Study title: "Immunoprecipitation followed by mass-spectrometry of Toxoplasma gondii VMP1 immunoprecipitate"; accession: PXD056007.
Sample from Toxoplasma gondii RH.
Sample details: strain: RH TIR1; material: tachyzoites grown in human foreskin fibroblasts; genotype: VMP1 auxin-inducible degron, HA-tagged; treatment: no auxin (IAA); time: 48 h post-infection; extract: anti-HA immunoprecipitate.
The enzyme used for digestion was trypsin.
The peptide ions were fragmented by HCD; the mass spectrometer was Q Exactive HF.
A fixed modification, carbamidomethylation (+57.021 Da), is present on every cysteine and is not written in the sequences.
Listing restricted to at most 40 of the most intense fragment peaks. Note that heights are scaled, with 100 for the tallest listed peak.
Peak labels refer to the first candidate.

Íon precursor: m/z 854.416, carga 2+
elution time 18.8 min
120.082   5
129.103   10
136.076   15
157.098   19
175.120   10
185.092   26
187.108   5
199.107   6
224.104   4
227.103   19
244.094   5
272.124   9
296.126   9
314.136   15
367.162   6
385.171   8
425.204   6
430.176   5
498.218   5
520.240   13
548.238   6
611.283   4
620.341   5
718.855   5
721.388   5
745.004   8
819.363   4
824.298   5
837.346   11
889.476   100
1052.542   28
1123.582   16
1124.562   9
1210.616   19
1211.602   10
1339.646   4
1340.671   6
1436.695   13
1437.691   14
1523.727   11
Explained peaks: 175.120 y1 | 620.341 y6 | 721.388 y7 | 889.476 y9 | 1052.542 y10 | 1123.582 y11 | 1210.616 y12 | 1339.646 y13 | 1436.695 y14 | 718.855 y14 2+ | 1523.727 y15 | 185.092 b2 | 272.124 b3 | 498.218 b5 | 819.363 b8 | 157.098 a2 | 199.107 int(PE-CO) | 227.103 int(PE) | 296.126 int(SPE-H2O) | 314.136 int(SPE) | 385.171 int(PESA) | 548.238 int(PESAY) | 136.076 immonium Y | 1437.691 y14 isotope
Proposed peptide: SPSPESAYPATSSASLR (confident, 99%)
Modifications: none; Chemical formula: C72H114N20O28; Calculated monoisotopic mass: 1706.8111 Da; Explained intensity: 77%; Bonds covered: 10 of 16; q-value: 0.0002; Neutral mass: 1706.817 Da; Order taken from the database: S1-P2, P9-A10, S12-L16